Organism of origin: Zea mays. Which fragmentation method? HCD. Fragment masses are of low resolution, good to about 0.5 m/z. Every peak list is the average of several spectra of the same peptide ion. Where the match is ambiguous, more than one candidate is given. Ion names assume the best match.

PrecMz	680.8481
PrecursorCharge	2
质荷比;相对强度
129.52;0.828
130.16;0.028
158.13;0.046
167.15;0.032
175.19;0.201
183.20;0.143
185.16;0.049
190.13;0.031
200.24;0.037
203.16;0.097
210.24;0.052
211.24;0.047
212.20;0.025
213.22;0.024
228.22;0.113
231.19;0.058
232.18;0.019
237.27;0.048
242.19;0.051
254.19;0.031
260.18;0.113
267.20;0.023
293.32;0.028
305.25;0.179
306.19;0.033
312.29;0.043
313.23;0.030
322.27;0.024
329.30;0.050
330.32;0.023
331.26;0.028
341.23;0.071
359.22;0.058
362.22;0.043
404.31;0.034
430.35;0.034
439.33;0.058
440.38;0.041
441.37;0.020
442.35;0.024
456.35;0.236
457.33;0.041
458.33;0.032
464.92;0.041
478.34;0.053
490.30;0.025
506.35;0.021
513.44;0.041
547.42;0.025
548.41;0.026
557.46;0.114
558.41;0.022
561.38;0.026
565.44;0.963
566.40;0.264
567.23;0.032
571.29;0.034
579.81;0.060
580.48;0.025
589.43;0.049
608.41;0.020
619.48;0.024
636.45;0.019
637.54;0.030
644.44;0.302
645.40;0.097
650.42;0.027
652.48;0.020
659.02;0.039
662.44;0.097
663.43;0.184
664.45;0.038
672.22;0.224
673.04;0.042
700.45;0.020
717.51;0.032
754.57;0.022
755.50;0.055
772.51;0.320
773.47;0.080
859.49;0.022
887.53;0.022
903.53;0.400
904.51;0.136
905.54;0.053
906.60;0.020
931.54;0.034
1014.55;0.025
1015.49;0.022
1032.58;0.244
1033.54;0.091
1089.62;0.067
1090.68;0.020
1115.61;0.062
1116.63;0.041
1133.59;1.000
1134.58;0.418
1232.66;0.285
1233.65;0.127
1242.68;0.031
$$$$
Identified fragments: 185.16 = y(2)-18 | 200.24 = a(2) | 203.16 = y(2) | 210.24 = b(2)-18 | 228.22 = b(2) | 312.29 = b(3)-17 | 329.30 = b(3) | 341.23 = y(3)-18 | 359.22 = y(3) | 430.35 = a(4) | 439.33 = y(4)-17 | 456.35 = y(4) | 457.33 = y(4) isotope | 557.46 = y(5) | 558.41 = y(5) isotope | 561.38 = a(5) | 571.29 = b(5)-18 | 589.43 = b(5) | 644.44 = y(6) | 645.40 = y(6) isotope | 672.22 = precursor-18^2 | 700.45 = b(6)-17 | 717.51 = b(6) | 754.57 = y(7)-18 | 755.50 = y(7)-17 | 772.51 = y(7) | 773.47 = y(7) isotope | 887.53 = b(8)-18 | 903.53 = y(8) | 904.51 = y(8) isotope | 905.54 = b(8) | 906.60 = b(8) isotope | 1014.55 = y(9)-18 | 1032.58 = y(9) | 1033.54 = y(9) isotope | 1115.61 = y(10)-18 | 1133.59 = y(10) | 1134.58 = y(10) isotope | 1232.66 = y(11) | 1233.65 = y(11) isotope
Assignment: KVTEMQSTPRPS [0.99]
Formula: C56H97N17O20S
Theoretical neutral mass: 1359.6816 Da
Backbone bonds with an ion: 10 of 11